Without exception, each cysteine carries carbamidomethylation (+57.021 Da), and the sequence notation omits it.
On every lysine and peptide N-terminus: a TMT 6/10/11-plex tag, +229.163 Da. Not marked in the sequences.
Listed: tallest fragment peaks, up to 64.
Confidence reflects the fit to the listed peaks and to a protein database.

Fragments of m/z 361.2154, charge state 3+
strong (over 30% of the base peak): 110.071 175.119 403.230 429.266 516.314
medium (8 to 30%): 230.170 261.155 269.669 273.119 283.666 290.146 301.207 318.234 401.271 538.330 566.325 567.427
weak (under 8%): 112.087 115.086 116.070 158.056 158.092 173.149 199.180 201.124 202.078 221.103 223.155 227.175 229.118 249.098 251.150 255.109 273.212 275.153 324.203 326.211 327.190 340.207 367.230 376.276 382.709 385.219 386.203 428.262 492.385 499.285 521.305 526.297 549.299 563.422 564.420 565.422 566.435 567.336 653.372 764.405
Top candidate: AQHILDR
ID confidence: firm, 99%
Other possibilities: none in contention
Formula: C44[13C]4H81N14[15N]O13
Calculated monoisotopic mass: 1080.6243 Da
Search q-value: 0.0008
Protein match: Adenylosuccinate synthetase (purA, A0A411DHZ1)
Residues: 160-166
Measured neutral mass: 1080.624 Da
Order taken from the database: none
Fragment ions: y1 (175.119) | y2 (290.146) | y3 (403.230) | y4 (516.314) | y5 (653.372) | y5²⁺ (327.190) | b1 (301.207) | b2 (429.266) | b3 (566.325) | b3²⁺ (283.666) | b4²⁺ (340.207) | y1-NH3 (158.092) | y2-NH3 (273.119) | y3-H2O (385.219) | y3-NH3 (386.203) | y4-NH3 (499.285) | y6-NH3 (764.405) | y6-NH3²⁺ (382.709) | b3-NH3 (549.299) | b3-NH3²⁺ (275.153) | a1 (273.212) | a2 (401.271) | a3 (538.330) | internal-IL-CO (199.180) | internal-LD-CO (201.124) | internal-HI-CO (223.155) | internal-IL (227.175) | internal-LD (229.118) | internal-HI (251.150) | imm(H) (110.071) | imm(R-NH3) (112.087) | tag ion (230.170)

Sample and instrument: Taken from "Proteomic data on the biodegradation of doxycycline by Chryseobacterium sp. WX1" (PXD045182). Source species: Chryseobacterium sp. P567. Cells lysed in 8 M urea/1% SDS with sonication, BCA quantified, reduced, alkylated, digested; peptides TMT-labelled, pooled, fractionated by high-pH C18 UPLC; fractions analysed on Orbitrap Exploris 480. Conditions of this sample: strain: WX1; material: cells; time: 24 h; medium: doxycycline degradation medium. Digestion protease: trypsin. Instrument used: Orbitrap Exploris 480. Fragmentation used: HCD.